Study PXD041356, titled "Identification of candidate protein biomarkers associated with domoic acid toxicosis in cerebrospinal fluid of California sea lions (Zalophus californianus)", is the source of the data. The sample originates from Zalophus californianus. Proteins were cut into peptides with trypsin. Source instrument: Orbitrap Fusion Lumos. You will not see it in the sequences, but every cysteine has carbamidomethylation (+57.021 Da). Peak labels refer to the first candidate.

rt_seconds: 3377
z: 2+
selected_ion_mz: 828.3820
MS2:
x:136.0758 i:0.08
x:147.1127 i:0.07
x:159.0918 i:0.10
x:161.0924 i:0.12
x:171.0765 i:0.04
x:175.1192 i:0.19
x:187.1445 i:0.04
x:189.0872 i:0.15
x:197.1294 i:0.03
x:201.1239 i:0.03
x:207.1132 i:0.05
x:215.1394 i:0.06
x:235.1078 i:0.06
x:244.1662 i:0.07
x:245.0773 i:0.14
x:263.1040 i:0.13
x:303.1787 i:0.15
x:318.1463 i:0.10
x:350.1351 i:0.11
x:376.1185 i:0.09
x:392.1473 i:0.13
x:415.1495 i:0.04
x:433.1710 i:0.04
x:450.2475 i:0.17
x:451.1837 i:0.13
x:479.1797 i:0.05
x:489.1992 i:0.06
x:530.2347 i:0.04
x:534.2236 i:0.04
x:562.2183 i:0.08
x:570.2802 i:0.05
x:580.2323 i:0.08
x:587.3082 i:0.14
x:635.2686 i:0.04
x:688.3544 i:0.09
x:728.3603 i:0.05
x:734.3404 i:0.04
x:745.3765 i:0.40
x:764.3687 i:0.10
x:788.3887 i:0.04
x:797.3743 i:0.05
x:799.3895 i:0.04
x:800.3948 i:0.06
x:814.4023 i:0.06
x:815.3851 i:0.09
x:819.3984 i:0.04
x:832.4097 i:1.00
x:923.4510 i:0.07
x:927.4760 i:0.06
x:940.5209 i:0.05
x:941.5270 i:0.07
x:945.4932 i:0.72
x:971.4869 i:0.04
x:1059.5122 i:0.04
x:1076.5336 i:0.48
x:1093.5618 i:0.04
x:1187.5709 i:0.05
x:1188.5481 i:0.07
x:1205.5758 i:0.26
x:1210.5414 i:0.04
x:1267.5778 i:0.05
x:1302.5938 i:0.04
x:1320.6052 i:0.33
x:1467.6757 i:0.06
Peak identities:
175.1192: y1 +R
303.1787: y2 +Q
450.2475: y3 +F
587.3082: y4 +H
688.3544: y5 +T
745.3765: y6 +G
832.4097: y7 +S
945.4932: y8 +L
1076.5336: y9 +M
1205.5758: y10 +E
1320.6052: y11 +D
1467.6757: y12 +F
734.3404: y12^2+
189.0872: b2 +TS
451.1837: b4 +FD
580.2323: b5 +E
570.2802: y4-NH3
814.4023: y7-H2O
815.3851: y7-NH3
927.4760: y8-H2O
1059.5122: y9-NH3
1187.5709: y10-H2O
1188.5481: y10-NH3
1302.5938: y11-H2O
171.0765: b2-H2O
318.1463: b3-H2O
433.1710: b4-H2O
562.2183: b5-H2O
161.0924: a2
201.1239: int(LS)
207.1132: int(SF-CO)
235.1078: int(SF)
245.0773: int(DE)
263.1040: int(FD)
350.1351: int(SFD)
376.1185: int(DEM)
392.1473: int(FDE)
479.1797: int(SFDE)
489.1992: int(DEML)
Match: TSFDEMLSGTHFQR - very strong
Molecular formula: C71H106N20O24S; Calculated monoisotopic mass: 1654.7410 Da; Cleavages seen: 12 of 13; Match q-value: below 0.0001; Protein match: 2-oxoglutarate dehydrogenase complex component E1 (OGDH, A0A6J2BAF8); Measured neutral mass: 1654.749 Da